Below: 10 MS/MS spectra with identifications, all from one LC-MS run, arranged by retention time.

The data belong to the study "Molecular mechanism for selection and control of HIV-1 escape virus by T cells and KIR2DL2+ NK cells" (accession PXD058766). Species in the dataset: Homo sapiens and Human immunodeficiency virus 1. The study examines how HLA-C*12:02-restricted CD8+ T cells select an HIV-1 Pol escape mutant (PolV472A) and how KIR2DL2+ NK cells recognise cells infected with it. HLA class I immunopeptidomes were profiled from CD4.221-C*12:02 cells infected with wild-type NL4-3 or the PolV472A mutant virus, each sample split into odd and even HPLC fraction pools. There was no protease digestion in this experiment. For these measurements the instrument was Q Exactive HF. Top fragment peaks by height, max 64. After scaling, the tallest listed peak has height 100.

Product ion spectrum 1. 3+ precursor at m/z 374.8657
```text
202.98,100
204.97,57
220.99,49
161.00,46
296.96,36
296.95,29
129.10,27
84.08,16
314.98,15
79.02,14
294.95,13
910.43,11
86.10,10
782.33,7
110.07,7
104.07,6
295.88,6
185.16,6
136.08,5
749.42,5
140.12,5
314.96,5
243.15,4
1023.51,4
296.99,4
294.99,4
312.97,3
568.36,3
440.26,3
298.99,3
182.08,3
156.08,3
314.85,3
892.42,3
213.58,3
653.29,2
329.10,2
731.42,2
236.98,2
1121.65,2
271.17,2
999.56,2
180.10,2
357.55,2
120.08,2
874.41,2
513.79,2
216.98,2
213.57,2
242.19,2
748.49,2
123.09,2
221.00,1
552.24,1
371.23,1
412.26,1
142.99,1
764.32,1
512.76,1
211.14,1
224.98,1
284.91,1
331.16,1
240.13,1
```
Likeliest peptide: VIKETTREM(ox)
Estimated probability: 0.90
Mass error: +0.2 ppm | Explained intensity: 11%
Fragment assignments: [(552.24, "y4"), (653.29, "y5"), (782.33, "y6"), (910.43, "y7"), (1023.51, "y8"), (764.32, "y6-H2O"), (892.42, "y7-H2O"), (185.16, "a2"), (84.08, "imm K-NH3"), (86.10, "imm L/I")]

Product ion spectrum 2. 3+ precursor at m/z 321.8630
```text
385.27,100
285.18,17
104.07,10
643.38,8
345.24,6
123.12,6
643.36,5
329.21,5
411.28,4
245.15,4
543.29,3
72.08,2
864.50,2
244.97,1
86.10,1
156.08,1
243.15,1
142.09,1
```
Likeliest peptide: VLRVGPVSH
Estimated probability: 0.90
Mass error: +1.1 ppm | Explained intensity: 4%
Fragment assignments: [(156.08, "y1"), (864.50, "y8"), (72.08, "imm V"), (86.10, "imm L/I")]

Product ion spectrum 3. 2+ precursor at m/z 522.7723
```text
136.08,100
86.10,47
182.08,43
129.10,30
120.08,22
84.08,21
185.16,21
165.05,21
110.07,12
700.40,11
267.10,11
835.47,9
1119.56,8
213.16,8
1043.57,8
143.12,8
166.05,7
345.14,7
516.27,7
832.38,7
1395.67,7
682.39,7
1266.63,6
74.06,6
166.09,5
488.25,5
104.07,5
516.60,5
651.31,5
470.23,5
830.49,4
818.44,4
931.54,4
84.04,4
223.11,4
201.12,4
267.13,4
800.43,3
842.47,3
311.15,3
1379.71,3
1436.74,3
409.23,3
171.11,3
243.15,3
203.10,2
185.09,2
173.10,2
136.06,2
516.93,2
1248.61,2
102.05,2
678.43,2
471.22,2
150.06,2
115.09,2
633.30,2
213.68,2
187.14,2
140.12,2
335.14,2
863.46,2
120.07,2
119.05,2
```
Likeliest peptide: IVKGTNSYY
Estimated probability: 0.90
Mass error: +1.2 ppm | Explained intensity: 52%
Fragment assignments: [(182.08, "y1"), (345.14, "y2"), (832.38, "y7"), (213.16, "b2"), (700.40, "b7"), (863.46, "b8"), (682.39, "b7-H2O"), (185.16, "a2"), (835.47, "a8"), (74.06, "imm T"), (84.08, "imm K-NH3"), (86.10, "imm L/I"), (136.08, "imm Y")]

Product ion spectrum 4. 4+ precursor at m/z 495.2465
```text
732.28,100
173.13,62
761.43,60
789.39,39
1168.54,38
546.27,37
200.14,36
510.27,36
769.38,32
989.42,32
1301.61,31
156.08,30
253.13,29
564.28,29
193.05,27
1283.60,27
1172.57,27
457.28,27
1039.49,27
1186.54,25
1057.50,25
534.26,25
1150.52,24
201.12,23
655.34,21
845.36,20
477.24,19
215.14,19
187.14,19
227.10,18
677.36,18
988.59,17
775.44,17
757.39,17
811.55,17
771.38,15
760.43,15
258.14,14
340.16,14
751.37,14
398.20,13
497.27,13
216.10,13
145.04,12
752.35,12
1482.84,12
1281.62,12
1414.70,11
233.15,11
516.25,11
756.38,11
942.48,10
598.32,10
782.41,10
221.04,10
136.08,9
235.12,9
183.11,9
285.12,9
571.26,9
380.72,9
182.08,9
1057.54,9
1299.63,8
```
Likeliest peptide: KSNFSLEDFQHSKGKEP
Estimated probability: 0.90
Mass error: -1.2 ppm | Explained intensity: 18%
Fragment assignments: [(782.41, "y7"), (1057.54, "y9"), (1172.57, "y10"), (1301.61, "y11"), (1414.70, "y12"), (751.37, "y13++"), (477.24, "b4"), (564.28, "b5"), (677.36, "b6"), (227.10, "y2-H2O"), (1283.60, "y11-H2O"), (546.27, "b5-H2O")]

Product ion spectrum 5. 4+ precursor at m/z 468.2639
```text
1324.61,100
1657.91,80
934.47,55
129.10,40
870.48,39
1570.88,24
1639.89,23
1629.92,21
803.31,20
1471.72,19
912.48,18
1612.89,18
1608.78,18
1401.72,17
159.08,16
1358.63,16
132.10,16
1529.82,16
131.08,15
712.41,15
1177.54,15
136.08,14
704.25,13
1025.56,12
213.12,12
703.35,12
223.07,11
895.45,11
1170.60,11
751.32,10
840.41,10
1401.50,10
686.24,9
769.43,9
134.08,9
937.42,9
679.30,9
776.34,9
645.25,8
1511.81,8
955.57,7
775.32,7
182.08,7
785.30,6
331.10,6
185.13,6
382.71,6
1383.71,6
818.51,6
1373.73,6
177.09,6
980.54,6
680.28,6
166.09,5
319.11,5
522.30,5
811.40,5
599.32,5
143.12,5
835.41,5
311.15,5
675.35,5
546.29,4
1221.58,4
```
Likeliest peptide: KKTTFIVHGFRPTGSPP
Estimated probability: 0.90
Mass error: +0.2 ppm | Explained intensity: 20%
Fragment assignments: [(213.12, "y2"), (129.10, "b2++"), (818.51, "b7"), (955.57, "b8"), (1570.88, "b14"), (1657.91, "b15"), (1629.92, "a15")]

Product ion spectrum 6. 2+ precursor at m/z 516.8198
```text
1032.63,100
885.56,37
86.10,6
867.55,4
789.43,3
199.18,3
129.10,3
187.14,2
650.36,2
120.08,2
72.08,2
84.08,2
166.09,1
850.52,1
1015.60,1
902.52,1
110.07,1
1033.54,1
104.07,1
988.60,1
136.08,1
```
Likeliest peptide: IIRGGLTRF
Estimated probability: 0.90
Mass error: +1.0 ppm | Explained intensity: 71%
Fragment assignments: [(166.09, "y1"), (650.36, "y6"), (867.55, "b8"), (789.43, "y7-NH3"), (902.52, "y8-NH3"), (850.52, "b8-NH3"), (199.18, "a2"), (1032.63, "parent"), (86.10, "imm L/I"), (120.08, "imm F")]

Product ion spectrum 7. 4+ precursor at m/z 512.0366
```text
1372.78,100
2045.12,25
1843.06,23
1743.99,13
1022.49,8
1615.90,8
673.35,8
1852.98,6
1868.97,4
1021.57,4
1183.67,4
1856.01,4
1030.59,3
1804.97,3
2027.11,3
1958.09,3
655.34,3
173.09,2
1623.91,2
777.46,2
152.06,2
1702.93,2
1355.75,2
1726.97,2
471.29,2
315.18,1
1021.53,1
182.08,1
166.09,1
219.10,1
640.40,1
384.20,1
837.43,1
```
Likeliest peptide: SDVKKDFRSVRLRDLGPG
Estimated probability: 0.90
Mass error: -0.2 ppm | Explained intensity: 79%
Fragment assignments: [(173.09, "y2"), (1372.78, "y12"), (1615.90, "y14"), (1743.99, "y15"), (1843.06, "y16"), (1958.09, "y17"), (673.35, "b6"), (1702.93, "b14"), (1355.75, "y12-NH3"), (1726.97, "y15-NH3"), (655.34, "b6-H2O"), (1856.01, "b16-NH3"), (2045.12, "parent"), (471.29, "internal DVKK")]

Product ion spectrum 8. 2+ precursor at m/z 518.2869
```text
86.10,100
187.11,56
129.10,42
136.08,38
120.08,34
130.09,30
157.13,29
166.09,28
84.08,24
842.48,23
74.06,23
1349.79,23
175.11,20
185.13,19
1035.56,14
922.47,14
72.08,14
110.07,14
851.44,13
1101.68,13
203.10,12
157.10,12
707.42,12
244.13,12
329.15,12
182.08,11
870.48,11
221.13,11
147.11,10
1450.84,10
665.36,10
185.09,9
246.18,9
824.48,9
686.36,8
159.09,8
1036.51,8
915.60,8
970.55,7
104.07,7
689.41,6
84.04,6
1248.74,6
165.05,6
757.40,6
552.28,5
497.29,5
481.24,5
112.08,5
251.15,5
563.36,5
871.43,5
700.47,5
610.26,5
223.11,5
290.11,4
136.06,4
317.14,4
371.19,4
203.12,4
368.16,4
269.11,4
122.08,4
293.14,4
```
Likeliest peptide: LAKLHGSYF
Estimated probability: 0.99
Mass error: +4.2 ppm | Explained intensity: 45%
Fragment assignments: [(166.09, "y1"), (329.15, "y2"), (610.26, "y5"), (851.44, "y7"), (922.47, "y8"), (185.13, "b2"), (563.36, "b5"), (707.42, "b7"), (870.48, "b8"), (689.41, "b7-H2O"), (157.13, "a2"), (842.48, "a8"), (1035.56, "parent"), (84.08, "imm K-NH3"), (86.10, "imm L/I"), (110.07, "imm H"), (120.08, "imm F"), (136.08, "imm Y")]

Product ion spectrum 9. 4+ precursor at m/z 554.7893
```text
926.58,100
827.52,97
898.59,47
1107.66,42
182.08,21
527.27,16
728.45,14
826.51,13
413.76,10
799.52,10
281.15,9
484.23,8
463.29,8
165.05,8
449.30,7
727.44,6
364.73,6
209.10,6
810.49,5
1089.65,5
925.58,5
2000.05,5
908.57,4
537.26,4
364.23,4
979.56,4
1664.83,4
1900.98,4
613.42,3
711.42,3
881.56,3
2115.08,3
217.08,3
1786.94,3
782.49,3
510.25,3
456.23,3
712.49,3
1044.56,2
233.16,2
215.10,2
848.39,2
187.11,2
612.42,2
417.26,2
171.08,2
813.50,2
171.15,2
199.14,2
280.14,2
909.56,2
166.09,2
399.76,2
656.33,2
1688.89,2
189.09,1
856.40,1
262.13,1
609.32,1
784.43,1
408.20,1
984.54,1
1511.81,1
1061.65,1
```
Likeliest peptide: TDVNFQGKNLDTVKGSSLHVG
Estimated probability: 0.90
Mass error: +2.2 ppm | Explained intensity: 4%
Fragment assignments: [(656.33, "y7"), (784.43, "y8"), (984.54, "y10"), (1511.81, "y15"), (1786.94, "y17"), (1900.98, "y18"), (2000.05, "y19"), (2115.08, "y20"), (217.08, "b2"), (189.09, "a2")]

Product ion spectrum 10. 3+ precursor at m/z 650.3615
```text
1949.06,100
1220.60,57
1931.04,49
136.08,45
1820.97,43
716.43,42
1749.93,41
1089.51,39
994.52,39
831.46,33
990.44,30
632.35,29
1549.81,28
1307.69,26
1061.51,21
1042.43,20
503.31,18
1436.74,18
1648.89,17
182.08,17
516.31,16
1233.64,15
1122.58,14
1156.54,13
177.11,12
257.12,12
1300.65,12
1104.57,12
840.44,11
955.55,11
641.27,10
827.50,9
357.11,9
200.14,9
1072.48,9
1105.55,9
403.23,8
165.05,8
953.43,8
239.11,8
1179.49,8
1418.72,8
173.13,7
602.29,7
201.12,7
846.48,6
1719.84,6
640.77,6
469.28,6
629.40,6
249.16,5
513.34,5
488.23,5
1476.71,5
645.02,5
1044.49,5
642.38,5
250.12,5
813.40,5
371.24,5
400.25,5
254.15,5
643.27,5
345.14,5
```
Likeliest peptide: KATVIEGKQYDSILRVE
Estimated probability: 0.99
Mass error: -0.1 ppm | Explained intensity: 55%
Fragment assignments: [(403.23, "y3"), (516.31, "y4"), (629.40, "y5"), (716.43, "y6"), (831.46, "y7"), (994.52, "y8"), (1122.58, "y9"), (1307.69, "y11"), (1436.74, "y12"), (1549.81, "y13"), (1648.89, "y14"), (1749.93, "y15"), (1820.97, "y16"), (200.14, "b2"), (400.25, "b4"), (513.34, "b5"), (642.38, "b6"), (827.50, "b8"), (955.55, "b9"), (1233.64, "b11"), (1104.57, "y9-H2O"), (1105.55, "y9-NH3"), (1418.72, "y12-H2O"), (469.28, "b9-H2O++"), (1949.06, "parent"), (173.13, "internal TV-CO"), (201.12, "internal TV"), (136.08, "imm Y")]